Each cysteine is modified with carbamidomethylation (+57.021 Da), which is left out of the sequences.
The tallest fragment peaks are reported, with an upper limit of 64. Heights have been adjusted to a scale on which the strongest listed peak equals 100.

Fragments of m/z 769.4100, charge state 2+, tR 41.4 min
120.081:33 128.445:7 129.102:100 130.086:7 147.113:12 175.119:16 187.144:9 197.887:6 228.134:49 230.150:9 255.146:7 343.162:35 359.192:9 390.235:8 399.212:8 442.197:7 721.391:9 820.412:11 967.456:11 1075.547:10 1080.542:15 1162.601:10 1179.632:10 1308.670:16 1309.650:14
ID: TKEVIFSVEDGSVK
Match probability: 99%
PTMs: none; Calculated mass: 1536.8035 Da; Cleavages seen: 5 of 13; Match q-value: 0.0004; Protein: Echinoderm microtubule-associated protein-like 2 (EML2, O95834); Species: Homo sapiens; Neutral mass: 1536.805 Da; Order not fixed by the main ion series: T1-K2, V4-F6, S7-D10, G11-V13
Peak identities: 120.08 is Imm-F; 129.10 is y1-H2O; 130.09 is y1-NH3; 147.11 is y1; 230.15 is b2; 359.19 is b3; 390.24 is y4; 820.41 is y8; 1162.60 is y11-NH3; 1179.63 is y11; 1308.67 is y12

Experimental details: Species sampled: Homo sapiens. Sample conditions: run type: fraction series; material: kidney cortex biopsy, pooled; fraction: gel slice 06. Digestion was done with trypsin. Instrument for these spectra: Q Exactive HF.